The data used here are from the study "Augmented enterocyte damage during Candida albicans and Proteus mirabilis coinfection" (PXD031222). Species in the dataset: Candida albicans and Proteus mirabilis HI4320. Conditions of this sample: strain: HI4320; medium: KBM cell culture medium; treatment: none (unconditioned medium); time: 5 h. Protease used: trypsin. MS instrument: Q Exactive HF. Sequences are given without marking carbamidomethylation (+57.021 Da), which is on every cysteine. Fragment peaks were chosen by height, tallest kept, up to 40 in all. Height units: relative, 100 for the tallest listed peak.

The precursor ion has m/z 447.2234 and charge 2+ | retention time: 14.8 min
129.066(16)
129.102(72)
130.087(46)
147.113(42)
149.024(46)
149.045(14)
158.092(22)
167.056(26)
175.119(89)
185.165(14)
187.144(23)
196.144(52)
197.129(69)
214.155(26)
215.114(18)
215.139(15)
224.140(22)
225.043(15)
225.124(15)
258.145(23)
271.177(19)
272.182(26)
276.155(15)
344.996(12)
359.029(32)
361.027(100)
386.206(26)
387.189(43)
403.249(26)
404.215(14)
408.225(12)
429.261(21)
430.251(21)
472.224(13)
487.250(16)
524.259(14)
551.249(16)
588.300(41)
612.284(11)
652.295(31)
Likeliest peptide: QLTM[Oxidation]QEK [0.99]
Modified residues: oxidation on M4; Theoretical neutral mass: 892.4324 Da; Error: -0.2 ppm; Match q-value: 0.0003; Protein: Outer membrane protein TolC (tolC, B4EW37); Species: Proteus mirabilis; Measured neutral mass: 892.432 Da; Order not fixed by the main ion series: Q1-L2
Identified fragments:
| m/z | ion |
|---|---|
| 147.113 | y1 +K |
| 276.155 | y2 +E |
| 404.215 | y3 +Q |
| 551.249 | y4 +M[Oxidation] |
| 652.295 | y5 +T |
| 129.102 | y1-18 |
| 130.087 | y1-17 |
| 258.145 | y2-18 |
| 386.206 | y3-18 |
| 387.189 | y3-17 |
| 487.250 | y4-64 |
| 588.300 | y5-64 |
| 224.140 | b2-18 |
| 225.124 | b2-17 |
| 472.224 | b4-18 |
| 214.155 | a2 |